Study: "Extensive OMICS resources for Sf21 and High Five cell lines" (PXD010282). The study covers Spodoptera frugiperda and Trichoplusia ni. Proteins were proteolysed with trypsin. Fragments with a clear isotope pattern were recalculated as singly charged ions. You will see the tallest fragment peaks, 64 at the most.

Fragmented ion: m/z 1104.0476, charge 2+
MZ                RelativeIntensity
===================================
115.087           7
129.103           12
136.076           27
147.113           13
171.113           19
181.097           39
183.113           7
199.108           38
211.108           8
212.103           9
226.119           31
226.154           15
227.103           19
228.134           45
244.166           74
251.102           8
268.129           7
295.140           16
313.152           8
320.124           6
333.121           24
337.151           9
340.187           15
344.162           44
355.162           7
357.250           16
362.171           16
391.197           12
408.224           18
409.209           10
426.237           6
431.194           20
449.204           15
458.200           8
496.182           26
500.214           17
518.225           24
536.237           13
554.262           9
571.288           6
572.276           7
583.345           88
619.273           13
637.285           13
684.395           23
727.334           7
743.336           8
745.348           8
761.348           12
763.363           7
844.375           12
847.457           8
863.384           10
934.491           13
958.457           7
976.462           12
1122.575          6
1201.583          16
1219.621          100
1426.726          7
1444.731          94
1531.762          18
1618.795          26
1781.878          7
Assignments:
y1-H2O 129.10
immonium Y 136.08
y1 147.11
PT-CO internal 171.11
PT-H2O internal 181.10
PT internal 199.11
b2-NH3 211.11
NP internal 212.10
PQ internal 226.12
y2-H2O 226.15
PE internal 227.10
b2 228.13
y2 244.17
YS internal 251.10
NPT-H2O internal 295.14
NPT internal 313.15
PEL internal 340.19
PTY-H2O internal 344.16
y3 357.25
PTY internal 362.17
b4-H2O 408.22
b4-NH3 409.21
b4 426.24
PTYS internal 449.20
PTYSS internal 536.24
b5-H2O 571.29
b5-NH3 572.28
y5 583.35
PSTSYT internal 637.29
y6 684.40
b7-H2O 745.35
b7 763.36
y7 847.46
y8 934.49
y10 1122.58
y11 1219.62
y13-H2O 1426.73
y13 1444.73
y14 1531.76
y15 1618.80
Call: LNPTYSSPQPSTSYTPELPK, probability 99%
Mods: none; Calculated monoisotopic mass: 2206.0794 Da; Mass error: +0.6 ppm; Matched intensity: 77%; Bonds covered: 14 of 19; Measured neutral mass: 2206.081 Da